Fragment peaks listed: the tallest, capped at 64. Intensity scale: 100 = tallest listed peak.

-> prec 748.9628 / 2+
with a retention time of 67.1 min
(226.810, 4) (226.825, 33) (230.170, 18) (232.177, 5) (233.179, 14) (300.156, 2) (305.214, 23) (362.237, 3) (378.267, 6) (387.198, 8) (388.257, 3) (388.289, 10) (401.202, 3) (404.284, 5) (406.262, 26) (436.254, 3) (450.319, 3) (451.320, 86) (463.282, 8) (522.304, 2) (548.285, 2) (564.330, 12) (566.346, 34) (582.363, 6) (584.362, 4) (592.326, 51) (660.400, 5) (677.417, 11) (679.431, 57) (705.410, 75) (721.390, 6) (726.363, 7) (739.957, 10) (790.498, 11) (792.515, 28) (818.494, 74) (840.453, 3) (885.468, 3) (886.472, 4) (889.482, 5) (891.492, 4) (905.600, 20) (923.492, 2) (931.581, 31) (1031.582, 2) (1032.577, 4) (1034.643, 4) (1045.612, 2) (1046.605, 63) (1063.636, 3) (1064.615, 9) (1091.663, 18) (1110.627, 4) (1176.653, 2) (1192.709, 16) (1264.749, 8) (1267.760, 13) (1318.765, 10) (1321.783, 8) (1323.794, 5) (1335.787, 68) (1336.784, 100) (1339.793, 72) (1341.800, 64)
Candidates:
1) (+304.21)-TGELILDK(+304.21) (confidence 99%)
Modifications: a TMTpro tag on the N-terminus and a TMTpro tag on K8
Formula: C55[13C]14H119N11[15N]4O20
Monoisotopic mass: 1495.9107 Da
Bonds covered: 7 of 7
Source protein: carbonic anhydrase (Bd1735, Q6MMA1)
Protein positions: 217-224
Taxon: Bdellovibrio bacteriovorus
Observed mass: 1495.911 Da
Residues the ladder does not order: none
Assigned peaks: {"300.156": "internal GEL", "305.214": "intact tag", "378.267": "a1", "406.262": "b1", "451.320": "y1", "463.282": "b2", "564.330": "a3", "566.346": "y2", "592.326": "b3", "677.417": "a4", "679.431": "y3", "705.410": "b4", "739.957": "parent-18(2+)", "790.498": "a5", "792.515": "y4", "818.494": "b5", "905.600": "y5", "931.581": "b6", "1034.643": "y6", "1046.605": "b7", "1091.663": "y7"}

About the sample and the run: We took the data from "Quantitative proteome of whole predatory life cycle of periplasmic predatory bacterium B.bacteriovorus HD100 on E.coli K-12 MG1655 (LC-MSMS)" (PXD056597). The specimen is from Bdellovibrio bacteriovorus HD100. Proteolytic enzyme: trypsin. Note that the instrument was Orbitrap Fusion Lumos.